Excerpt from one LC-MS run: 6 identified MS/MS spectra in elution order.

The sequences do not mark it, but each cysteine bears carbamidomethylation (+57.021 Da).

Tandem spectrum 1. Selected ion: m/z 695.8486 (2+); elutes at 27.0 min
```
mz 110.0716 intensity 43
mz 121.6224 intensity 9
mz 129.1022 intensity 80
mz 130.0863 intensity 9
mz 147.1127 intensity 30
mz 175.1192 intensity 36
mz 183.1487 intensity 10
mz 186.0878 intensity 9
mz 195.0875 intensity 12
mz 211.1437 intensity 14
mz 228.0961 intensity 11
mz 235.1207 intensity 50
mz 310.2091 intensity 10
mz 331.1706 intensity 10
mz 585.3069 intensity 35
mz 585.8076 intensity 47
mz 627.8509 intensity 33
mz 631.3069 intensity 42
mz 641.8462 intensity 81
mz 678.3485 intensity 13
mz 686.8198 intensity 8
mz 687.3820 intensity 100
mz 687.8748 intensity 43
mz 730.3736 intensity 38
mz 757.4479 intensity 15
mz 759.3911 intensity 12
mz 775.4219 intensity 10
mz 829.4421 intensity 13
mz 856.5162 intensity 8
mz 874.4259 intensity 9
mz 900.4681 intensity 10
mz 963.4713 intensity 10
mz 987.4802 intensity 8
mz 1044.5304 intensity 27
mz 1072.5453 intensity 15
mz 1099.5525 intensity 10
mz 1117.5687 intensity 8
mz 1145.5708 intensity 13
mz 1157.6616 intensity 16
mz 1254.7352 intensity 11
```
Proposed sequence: SSATGSAVVSGGPADK
Certainty: 0.90
Calculated mass: 1389.6736 Da; Bond coverage: 6 of 15; Precursor neutral mass: 1389.683 Da; Order not shown by the fragments: S1-A3, G5-A7, S10-D15
Annotated peaks: y1-H2O 129.1022, y1-NH3 130.0863, y1 147.1127, b3-H2O 228.0961, y7 631.3069, y8 730.3736, y9 829.4421, y12 1044.5304, y13 1145.5708

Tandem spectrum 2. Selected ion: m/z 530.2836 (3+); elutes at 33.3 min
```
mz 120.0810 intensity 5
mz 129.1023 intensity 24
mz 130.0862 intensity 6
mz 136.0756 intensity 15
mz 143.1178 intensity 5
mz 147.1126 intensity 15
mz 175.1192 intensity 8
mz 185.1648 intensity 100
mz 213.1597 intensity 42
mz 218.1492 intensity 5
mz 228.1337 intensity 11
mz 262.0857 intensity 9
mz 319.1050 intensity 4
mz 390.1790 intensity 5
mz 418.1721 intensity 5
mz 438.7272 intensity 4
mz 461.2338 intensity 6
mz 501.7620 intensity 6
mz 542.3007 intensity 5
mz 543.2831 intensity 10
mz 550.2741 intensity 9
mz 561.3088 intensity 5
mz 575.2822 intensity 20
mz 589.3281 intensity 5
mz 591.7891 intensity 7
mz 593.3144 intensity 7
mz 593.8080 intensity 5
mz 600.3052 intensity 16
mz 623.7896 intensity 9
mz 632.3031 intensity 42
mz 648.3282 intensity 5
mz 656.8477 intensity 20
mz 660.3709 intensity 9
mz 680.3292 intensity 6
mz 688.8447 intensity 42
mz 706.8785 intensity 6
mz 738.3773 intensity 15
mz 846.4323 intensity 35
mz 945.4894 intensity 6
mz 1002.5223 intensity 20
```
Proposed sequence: IVINM[+15.9949]GVGEAKENAK
Certainty: 0.99
Calculated mass: 1587.8290 Da; Bond coverage: 12 of 14; Precursor neutral mass: 1587.829 Da; Order not shown by the fragments: G8-E9, E12-N13
Annotated peaks: y1-H2O 129.1023, y1-NH3 130.0862, y1 147.1126, a2 185.1648, b2 213.1597, y2 218.1492, internal IN 228.1337, internal NM[+15.9949] 262.0857, internal NM[+15.9949]G 319.1050, internal NM[+15.9949]GV 418.1721, y4 461.2338, y10++ 501.7620, y11-CH4SO++ 543.2831, y11++ 575.2822, y5 589.3281, y12-CH4SO++ 600.3052, y12-NH3++ 623.7896, y12++ 632.3031, y13-CH4SO++ 656.8477, y6 660.3709, y13-NH3++ 680.3292, y13++ 688.8447, y14++ 738.3773, y8 846.4323, y9 945.4894, y10 1002.5223

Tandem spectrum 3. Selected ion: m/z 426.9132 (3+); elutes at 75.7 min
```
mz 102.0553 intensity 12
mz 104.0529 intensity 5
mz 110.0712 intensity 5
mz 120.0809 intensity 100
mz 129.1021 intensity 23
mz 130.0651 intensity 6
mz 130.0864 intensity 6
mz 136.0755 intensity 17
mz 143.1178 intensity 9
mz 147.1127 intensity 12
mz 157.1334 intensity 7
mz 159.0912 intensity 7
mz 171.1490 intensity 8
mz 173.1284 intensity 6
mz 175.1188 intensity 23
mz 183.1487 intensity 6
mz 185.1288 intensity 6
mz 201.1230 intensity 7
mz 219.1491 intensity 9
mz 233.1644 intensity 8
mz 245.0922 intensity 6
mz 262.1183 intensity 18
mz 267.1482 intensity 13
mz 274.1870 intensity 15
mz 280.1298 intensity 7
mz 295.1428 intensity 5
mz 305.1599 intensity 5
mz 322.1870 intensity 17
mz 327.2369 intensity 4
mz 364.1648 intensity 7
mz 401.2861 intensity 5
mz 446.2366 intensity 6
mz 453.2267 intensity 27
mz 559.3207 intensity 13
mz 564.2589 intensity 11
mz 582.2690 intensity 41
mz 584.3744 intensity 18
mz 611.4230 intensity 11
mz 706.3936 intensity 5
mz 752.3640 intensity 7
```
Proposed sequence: KVVVTGIEMFR
Certainty: 0.99
Calculated mass: 1277.7166 Da; Bond coverage: 6 of 10; Precursor neutral mass: 1277.718 Da; Order not shown by the fragments: K1-V3, V4-G6
Annotated peaks: immonium E 102.0553, immonium M 104.0529, immonium F 120.0809, internal VT-CO 173.1284, y1 175.1188, internal VT 201.1230, y2-NH3 305.1599, y2 322.1870, b3 327.2369, y3 453.2267, y4-H2O 564.2589, y4 582.2690, b6 584.3744

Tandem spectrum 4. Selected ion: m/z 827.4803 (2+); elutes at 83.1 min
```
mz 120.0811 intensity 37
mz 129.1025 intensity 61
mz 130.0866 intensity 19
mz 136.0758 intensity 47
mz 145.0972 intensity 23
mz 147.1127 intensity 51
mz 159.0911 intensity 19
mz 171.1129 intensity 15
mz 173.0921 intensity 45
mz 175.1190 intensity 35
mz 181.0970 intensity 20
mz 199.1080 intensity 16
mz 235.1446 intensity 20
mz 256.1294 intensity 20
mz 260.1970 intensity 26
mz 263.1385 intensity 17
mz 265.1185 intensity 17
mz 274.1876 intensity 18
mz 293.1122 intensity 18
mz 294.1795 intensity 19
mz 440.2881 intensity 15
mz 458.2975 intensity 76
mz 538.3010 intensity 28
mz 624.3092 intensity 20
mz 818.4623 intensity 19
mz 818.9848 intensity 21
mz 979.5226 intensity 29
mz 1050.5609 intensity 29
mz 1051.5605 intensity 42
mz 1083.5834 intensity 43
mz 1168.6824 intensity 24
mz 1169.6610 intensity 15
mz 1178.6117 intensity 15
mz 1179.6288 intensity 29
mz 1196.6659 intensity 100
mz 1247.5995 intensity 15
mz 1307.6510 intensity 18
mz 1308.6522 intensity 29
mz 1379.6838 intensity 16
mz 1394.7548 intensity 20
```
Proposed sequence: ITDENRLVAALPTIK
Certainty: 0.90
Calculated mass: 1652.9461 Da; Bond coverage: 4 of 14; Precursor neutral mass: 1652.946 Da; Order not shown by the fragments: I1-A10, P12-T13
Annotated peaks: y1-H2O 129.1025, y1-NH3 130.0866, y1 147.1127, y2 260.1970, y4-H2O 440.2881, y4 458.2975, b10 1083.5834, b11-NH3 1179.6288, b11 1196.6659, b13 1394.7548

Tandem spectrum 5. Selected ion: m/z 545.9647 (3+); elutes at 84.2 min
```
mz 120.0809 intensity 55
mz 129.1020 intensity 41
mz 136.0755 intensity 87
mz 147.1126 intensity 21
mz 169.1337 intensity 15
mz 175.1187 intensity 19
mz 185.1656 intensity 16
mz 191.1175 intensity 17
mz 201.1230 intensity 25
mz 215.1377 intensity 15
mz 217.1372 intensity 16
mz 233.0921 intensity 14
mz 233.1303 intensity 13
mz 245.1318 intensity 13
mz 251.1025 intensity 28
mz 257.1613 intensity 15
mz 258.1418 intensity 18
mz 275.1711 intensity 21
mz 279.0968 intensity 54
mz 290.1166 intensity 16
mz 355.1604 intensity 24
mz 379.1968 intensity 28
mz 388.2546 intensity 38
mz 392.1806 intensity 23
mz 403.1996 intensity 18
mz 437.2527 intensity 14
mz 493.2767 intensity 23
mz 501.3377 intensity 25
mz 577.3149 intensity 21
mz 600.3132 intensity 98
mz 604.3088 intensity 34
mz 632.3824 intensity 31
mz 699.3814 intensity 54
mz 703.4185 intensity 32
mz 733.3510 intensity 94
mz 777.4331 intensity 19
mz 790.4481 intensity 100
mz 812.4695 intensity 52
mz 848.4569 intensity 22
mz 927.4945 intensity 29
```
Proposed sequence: KYSPQEISAMILQK
Certainty: 0.99
Calculated mass: 1634.8702 Da; Bond coverage: 10 of 13; Precursor neutral mass: 1634.872 Da; Order not shown by the fragments: K1-S3, P4-Q5
Annotated peaks: y1-H2O 129.1020, immonium Y 136.0755, y1 147.1126, internal IS 201.1230, internal MI-CO 217.1372, internal YS-H2O 233.0921, internal MI 245.1318, internal YS 251.1025, y2-H2O 257.1613, y2-NH3 258.1418, y2 275.1711, internal SAM 290.1166, internal PQE 355.1604, b3 379.1968, y3 388.2546, internal ISAM 403.1996, y4 501.3377, b5 604.3088, y5 632.3824, y6 703.4185, b6 733.3510, y7 790.4481

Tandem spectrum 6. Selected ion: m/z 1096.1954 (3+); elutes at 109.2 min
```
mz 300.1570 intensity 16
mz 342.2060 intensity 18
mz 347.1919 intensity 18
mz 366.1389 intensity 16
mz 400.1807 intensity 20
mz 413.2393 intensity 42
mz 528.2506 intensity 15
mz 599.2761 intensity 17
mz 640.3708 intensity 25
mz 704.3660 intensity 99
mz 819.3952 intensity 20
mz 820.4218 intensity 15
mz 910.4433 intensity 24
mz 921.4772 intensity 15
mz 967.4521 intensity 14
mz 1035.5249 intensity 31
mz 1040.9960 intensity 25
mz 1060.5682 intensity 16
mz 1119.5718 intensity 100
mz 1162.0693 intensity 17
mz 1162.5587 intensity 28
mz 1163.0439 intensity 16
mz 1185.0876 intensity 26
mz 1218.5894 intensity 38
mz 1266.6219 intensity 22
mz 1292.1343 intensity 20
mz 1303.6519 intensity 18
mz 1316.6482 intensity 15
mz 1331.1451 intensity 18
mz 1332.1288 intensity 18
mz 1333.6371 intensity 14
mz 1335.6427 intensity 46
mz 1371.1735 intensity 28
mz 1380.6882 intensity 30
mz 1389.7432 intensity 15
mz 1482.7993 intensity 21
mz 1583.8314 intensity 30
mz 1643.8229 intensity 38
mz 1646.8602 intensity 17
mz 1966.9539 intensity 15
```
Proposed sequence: GTTGTQASFLELFDGDQETIDKIDPM[+15.9949]IAEK
Certainty: 0.90
Calculated mass: 3285.5599 Da; Bond coverage: 12 of 29; Precursor neutral mass: 3285.564 Da; Order not shown by the fragments: G1-Q6, S8-F9, E11-L12, D14-D16, Q17-E18, T19-D21, K22-I23, P25-I27, A28-K30
Annotated peaks: y3 347.1919, b5-H2O 400.1807, b6-H2O 528.2506, b7-H2O 599.2761, y6-CH4SO 640.3708, y6 704.3660, y7 819.3952, y17++ 967.4521, y18++ 1040.9960, y9 1060.5682, y20++ 1162.0693, y21++ 1218.5894, b24++ 1292.1343, y23-CH4SO++ 1303.6519, b25-NH3++ 1332.1288, y23++ 1335.6427, y24++ 1371.1735, y12 1389.7432, y14 1646.8602

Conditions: Proteolytic enzyme: trypsin.